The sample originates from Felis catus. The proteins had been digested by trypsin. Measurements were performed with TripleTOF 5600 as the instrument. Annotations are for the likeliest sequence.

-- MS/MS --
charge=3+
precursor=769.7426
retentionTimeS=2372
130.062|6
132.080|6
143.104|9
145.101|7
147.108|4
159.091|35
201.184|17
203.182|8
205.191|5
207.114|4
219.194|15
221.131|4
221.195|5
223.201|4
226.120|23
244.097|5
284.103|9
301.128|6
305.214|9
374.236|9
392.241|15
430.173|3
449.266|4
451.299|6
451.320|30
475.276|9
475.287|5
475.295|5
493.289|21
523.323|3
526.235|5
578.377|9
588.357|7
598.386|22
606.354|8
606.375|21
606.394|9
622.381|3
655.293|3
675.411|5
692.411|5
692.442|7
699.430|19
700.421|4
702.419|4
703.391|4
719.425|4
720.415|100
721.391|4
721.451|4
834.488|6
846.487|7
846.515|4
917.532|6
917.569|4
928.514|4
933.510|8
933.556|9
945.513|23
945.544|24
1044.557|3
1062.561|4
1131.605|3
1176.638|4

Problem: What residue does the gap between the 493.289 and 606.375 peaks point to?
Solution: Observed difference: 113.086. Matching residue: leucine or isoleucine (L/I). Residue mass: 113.084.

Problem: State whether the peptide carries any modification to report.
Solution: Yes. To be listed: an iTRAQ 8-plex tag on the N-terminus and an iTRAQ 8-plex tag on K14.

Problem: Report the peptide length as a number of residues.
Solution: Its length is 14 residues.

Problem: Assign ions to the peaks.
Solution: y1 +K[iTRAQ8plex] at 451.320; y2 +F at 598.386; y3 +T at 699.430; y4 +F at 846.515; y6 +ES at 1062.561; y7 +N at 1176.638; b1 +[iTRAQ8plex]-S at 392.241; b2 +T at 493.289; b3 +L at 606.375; b4 +N at 720.415; b6 +PQ at 945.544; b7 +W at 1131.605; y6-H2O at 1044.557; b2-H2O at 475.287; b3-H2O at 588.357; b4-H2O at 702.419; b4-NH3 at 703.391; b6-NH3 at 928.514; a3 at 578.377; a6 at 917.532; int. PQ at 226.120; int. WN at 301.128; int. WNE at 430.173; int. NPQW at 526.235; imm. W at 159.091; whole tag at 305.214

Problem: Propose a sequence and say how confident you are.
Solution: [iTRAQ8plex]-STLNPQWNESFTFK[iTRAQ8plex]
Probability correct: 99%